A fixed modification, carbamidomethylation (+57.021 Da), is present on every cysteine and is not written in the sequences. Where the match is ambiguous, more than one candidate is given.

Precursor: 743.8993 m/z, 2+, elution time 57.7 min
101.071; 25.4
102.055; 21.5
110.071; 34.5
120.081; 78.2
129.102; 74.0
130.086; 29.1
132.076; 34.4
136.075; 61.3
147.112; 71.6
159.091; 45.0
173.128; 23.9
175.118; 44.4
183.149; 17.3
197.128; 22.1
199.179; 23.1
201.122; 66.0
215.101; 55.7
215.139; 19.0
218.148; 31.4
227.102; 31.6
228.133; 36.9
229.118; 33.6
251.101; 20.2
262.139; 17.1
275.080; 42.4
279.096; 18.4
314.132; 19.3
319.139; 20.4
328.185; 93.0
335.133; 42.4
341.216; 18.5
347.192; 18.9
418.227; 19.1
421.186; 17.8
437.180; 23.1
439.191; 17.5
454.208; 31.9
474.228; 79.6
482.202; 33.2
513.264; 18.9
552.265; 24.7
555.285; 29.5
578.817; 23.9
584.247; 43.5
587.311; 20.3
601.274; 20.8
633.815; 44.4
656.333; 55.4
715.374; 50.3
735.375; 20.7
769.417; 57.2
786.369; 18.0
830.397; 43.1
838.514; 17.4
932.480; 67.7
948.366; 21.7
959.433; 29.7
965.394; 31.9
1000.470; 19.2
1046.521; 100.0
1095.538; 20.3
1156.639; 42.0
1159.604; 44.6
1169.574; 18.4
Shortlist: {"VDLLNYITHAEAK": "confident"}
Chemical formula: C67H107N17O21 | Calculated monoisotopic mass: 1485.7827 Da | Precursor mass error: +0.9 ppm | Matched intensity: 43% | Cleavages seen: 11 of 12 | Source protein: Cystathionine beta-synthase (LOC116305218, A0A6P8IUH2) | Measured neutral mass: 1485.784 Da | Stretches of unproven order: V1-D2
Annotated peaks:
m/z 1046.52: y9
m/z 328.19: b3
m/z 129.10: y1-H2O
m/z 147.11: y1
m/z 932.48: y8
m/z 201.12: y2-NH3
m/z 136.08: immonium Y
m/z 769.42: y7
m/z 215.10: b2
m/z 656.33: y6
m/z 1159.60: y10
m/z 110.07: immonium H
m/z 218.15: y2
m/z 555.29: y5
m/z 130.09: y1-NH3
m/z 102.06: immonium E
m/z 735.38: precursor-NH3++
m/z 418.23: y4
m/z 347.19: y3
m/z 341.22: int LLN
m/z 439.19: int THAE

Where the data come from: Sample organism: Actinia fragacea. The sample: extract: SDT buffer protein extract, trypsin digest. Proteins were digested with trypsin. Instrument used: Q Exactive HF.